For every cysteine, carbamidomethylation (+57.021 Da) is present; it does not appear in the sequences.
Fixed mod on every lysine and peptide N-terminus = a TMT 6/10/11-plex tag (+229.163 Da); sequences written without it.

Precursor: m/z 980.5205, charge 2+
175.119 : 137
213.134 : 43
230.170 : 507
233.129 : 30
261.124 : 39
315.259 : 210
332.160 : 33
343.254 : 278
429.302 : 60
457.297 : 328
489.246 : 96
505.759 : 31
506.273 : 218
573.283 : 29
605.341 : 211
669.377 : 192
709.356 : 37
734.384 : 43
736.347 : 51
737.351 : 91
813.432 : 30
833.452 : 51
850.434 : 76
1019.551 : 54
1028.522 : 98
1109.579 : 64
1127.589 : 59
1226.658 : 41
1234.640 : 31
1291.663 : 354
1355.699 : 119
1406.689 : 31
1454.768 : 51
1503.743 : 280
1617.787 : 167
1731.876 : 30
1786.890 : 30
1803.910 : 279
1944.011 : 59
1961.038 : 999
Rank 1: INPDGSQSVVEVPYAR
How sure: very strong
PTMs: only the fixed ones | Molecular formula: C83[13C]4H139N22[15N]O28 | Monoisotopic mass: 1959.0264 Da | Precursor mass error: +0.0 ppm | Bonds covered: 13 of 15 | Source protein: Protein canopy homolog 2 (CNPY2, Q9Y2B0) | Protein positions: 58-73 | Observed mass: 1959.026 Da | Order not fixed by the main ion series: P13-A15
Peaks accounted for: 230.170 tag ion, 1291.663 y12, 457.297 b2, 1503.743 y14, 343.254 b1, 506.273 y4, 605.341 y5, 315.259 a1, 669.377 b4, 1617.787 y15, 175.119 y1, 1355.699 b11, 1028.522 b8, 489.246 y4-17, 1109.579 b9-18, 429.302 a2, 1127.589 b9, 1019.551 y9, 833.452 y7, 1454.768 b12, 734.384 y6, 1226.658 b10, 261.124 PY internal, 332.160 PYA internal, 1234.640 y11, 1406.689 y13, 233.129 PY-28 internal, 813.432 b6

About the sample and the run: This one is from Homo sapiens. Sample conditions: material: esophageal biopsy; multiplexed: Barrett's esophagus, paired adjacent normal and non-Barrett's control biopsies. Digest: trypsin. The instrument in this experiment was Q Exactive HF-X. Where isotope peaks gave a fragment's charge, it was converted to its singly charged m/z.